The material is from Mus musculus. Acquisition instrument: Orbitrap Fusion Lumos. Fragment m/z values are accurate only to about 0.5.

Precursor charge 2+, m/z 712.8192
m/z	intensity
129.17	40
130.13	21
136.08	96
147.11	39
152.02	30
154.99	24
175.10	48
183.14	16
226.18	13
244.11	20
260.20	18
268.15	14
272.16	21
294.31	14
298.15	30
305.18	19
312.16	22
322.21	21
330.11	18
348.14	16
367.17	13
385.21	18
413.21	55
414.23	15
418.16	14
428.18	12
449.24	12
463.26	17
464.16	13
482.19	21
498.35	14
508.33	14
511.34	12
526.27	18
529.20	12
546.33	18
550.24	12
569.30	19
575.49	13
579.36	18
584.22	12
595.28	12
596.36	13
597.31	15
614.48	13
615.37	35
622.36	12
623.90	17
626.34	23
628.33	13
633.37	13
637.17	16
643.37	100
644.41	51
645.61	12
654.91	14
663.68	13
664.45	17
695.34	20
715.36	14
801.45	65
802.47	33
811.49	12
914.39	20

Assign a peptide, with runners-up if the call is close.
S(+79.97)LDDLSAPPHHR
Chance of being right: 0.99

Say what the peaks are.
175.10 (y1+) | 183.14 (b2-H3PO4+) | 298.15 (b3-H3PO4+) | 312.16 (y2+) | 413.21 (b4-H3PO4+) | 414.23 (b4-H3PO4+ iso1) | 449.24 (y3+) | 526.27 (b5-H3PO4+) | 529.20 (y4-NH3+) | 546.33 (y4+) | 626.34 (y5-NH3+) | 643.37 (y5+) | 644.41 (y5+ iso1) | 801.45 (y7+) | 802.47 (y7+ iso1) | 914.39 (y8+)

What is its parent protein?
Coiled-coil domain-containing protein 85C (Ccdc85c, E9Q6B2), residues 247 to 258.

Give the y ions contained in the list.
y1, y2, y3, y4, y5, y7 and y8.